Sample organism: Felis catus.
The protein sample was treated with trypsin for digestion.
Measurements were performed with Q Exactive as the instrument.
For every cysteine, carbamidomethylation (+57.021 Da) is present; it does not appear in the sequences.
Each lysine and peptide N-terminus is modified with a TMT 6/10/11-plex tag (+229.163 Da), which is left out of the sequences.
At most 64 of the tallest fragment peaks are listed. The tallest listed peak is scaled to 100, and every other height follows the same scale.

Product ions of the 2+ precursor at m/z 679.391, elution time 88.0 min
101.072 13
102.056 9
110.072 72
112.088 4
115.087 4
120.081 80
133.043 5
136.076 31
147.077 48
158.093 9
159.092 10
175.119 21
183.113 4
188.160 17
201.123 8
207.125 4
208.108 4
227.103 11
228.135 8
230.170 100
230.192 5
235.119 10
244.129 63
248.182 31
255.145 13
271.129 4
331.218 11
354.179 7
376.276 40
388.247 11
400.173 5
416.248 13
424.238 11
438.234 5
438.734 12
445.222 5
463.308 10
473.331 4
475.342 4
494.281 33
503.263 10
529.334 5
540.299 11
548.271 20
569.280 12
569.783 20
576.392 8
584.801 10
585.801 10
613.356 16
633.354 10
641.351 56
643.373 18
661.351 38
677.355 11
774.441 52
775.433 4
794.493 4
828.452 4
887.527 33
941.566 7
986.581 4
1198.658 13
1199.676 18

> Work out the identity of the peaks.
y1 = 147.077, y2 = 244.129, b2 = 388.247, b3 = 548.271, b4 = 661.351, b5 = 774.441, b6 = 887.527, b7 = 986.581, y2-17 = 227.103, y3-18 = 354.179, imm Q = 101.072, imm C(cam) = 133.043, intact tag = 230.170

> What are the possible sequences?
SACLLLVQPQ (99%)

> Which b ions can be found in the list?
b2, b3, b4, b5, b6 and b7.